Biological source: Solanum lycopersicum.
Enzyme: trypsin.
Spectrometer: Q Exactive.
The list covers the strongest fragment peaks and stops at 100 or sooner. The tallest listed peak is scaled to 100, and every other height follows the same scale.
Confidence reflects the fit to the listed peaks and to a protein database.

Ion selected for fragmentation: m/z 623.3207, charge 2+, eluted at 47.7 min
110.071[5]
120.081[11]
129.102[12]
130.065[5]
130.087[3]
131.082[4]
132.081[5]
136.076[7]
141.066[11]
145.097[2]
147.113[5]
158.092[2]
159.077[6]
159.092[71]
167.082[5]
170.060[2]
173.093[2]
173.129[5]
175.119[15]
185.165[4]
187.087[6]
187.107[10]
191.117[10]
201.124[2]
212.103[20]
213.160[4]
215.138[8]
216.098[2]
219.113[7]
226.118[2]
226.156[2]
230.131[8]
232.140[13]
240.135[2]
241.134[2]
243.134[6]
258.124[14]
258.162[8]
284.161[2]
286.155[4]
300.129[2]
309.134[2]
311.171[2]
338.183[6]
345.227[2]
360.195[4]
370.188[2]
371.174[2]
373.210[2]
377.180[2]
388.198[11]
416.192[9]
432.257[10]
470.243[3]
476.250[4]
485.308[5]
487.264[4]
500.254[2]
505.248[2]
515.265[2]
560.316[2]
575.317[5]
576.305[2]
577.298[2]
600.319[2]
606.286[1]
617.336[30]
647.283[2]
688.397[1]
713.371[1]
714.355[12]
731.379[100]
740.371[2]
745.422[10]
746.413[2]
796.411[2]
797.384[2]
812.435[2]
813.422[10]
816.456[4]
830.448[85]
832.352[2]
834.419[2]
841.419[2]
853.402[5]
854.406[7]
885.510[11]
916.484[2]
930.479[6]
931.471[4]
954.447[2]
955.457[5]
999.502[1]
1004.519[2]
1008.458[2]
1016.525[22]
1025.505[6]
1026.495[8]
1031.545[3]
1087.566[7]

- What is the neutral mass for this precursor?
  From (m/z − 1.00728) × 2 we get 1244.627 Da.

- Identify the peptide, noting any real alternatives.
  #1 GTAWVNGQSIGR, very strong, 99%

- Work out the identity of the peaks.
  131.082 → a2
141.066 → b2-H2O
145.097 → internal TA-CO
158.092 → y1-NH3
159.077 → b2
159.092 → imm W
173.093 → internal TA
173.129 → internal SI-CO
175.119 → y1
201.124 → internal SI
212.103 → b3-H2O
216.098 → internal QS
230.131 → internal AW-CO
232.140 → y2
258.124 → internal AW
258.162 → internal WV-CO
286.155 → internal WV
300.129 → internal NGQ
345.227 → y3
388.198 → a4
416.192 → b4
432.257 → y4
487.264 → a5
500.254 → y9-NH3 2+
515.265 → b5
560.316 → y5
617.336 → y6
713.371 → y7-H2O
714.355 → y7-NH3
731.379 → y7
812.435 → y8-H2O
813.422 → y8-NH3
830.448 → y8
999.502 → y9-NH3
1016.525 → y9
1087.566 → y10

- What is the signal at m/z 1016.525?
  m/z 1016.525 represents y9, namely the last 9 residues (WVNGQSIGR), charge 1+.

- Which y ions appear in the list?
  y1, y2, y3, y4, y5, y6, y7, y8, y9 and y10.

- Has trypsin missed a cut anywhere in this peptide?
  No missed sites.

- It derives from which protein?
  Beta-galactosidase (LOC101260450, A0A3Q7I5X6), residues 642 to 653.